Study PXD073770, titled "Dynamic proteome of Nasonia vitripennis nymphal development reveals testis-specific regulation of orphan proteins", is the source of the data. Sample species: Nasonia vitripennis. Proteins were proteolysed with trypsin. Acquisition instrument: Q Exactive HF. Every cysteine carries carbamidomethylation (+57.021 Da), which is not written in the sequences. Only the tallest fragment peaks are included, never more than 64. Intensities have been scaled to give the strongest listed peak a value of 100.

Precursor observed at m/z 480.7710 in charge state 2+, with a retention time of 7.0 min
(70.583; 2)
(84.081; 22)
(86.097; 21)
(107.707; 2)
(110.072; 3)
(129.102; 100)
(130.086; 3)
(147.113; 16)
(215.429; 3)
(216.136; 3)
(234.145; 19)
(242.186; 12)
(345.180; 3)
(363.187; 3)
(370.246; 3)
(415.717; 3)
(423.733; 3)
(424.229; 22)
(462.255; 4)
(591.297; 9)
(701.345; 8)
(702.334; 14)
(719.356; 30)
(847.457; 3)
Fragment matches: 84.08 immonium K-NH3, 86.10 immonium L/I, 129.10 y_1-H2O, 130.09 y_1-NH3, 147.11 y_1, 216.14 y_2-H2O, 234.15 y_2, 242.19 b_2, 345.18 y_3-H2O, 363.19 y_3, 370.25 b_3, 415.72 y_7-NH3 2+, 424.23 y_7 2+, 462.26 y_4, 591.30 y_5, 701.35 y_6-H2O, 702.33 y_6-NH3, 719.36 y_6, 847.46 y_7
Candidate: LKQEVESK 0.99
Monoisotopic mass: 959.5288 Da
Precursor mass error: -1.4 ppm
Cleavages seen: 7 of 7
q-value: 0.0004
Neutral mass: 959.527 Da
Residues whose order the peaks leave open: none